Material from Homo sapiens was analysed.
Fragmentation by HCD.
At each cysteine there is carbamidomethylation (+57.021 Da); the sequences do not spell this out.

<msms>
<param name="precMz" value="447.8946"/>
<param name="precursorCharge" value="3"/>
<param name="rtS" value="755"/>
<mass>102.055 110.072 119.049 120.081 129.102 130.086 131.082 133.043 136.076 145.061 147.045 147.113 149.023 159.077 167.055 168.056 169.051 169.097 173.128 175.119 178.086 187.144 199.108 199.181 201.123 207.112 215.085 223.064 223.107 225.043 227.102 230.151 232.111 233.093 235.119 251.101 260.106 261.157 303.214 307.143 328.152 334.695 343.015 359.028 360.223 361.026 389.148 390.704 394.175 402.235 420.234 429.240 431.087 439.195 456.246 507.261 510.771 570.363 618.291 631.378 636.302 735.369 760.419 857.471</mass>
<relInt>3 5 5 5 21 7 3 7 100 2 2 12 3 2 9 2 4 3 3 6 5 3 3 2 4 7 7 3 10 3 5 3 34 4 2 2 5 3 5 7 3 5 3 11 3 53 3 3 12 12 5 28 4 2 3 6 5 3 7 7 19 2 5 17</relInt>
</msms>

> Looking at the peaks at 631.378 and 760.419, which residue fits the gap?
For a gap of 129.041, the match is glutamate (E), with residue mass 129.043.

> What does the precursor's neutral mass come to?
Mass (neutral) 1340.662 Da, computed as (m/z − 1.00728) × 3.

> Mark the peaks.
y(1) +K 147.113
y(4) +PSA 402.235
y(6) +TK 631.378
y(7) +E 760.419
y(8) +P 857.471
y(8)²⁺ 429.240
y(9)²⁺ +Y 510.771
b(2) +YS 251.101
y(1)-H2O 129.102
y(1)-NH3 130.086
y(2)-NH3 201.123
y(8)-H2O²⁺ 420.234
b(2)-H2O 233.093
a(2) 223.107
internal SA-CO 131.082
internal SA 159.077
internal PE-CO 199.108
internal PE 227.102
internal TK 230.151
internal PET 328.152
internal PETK 456.246
Imm-E 102.055
Imm-Y 136.076

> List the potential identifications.
YSAYPETKPSAK, 99%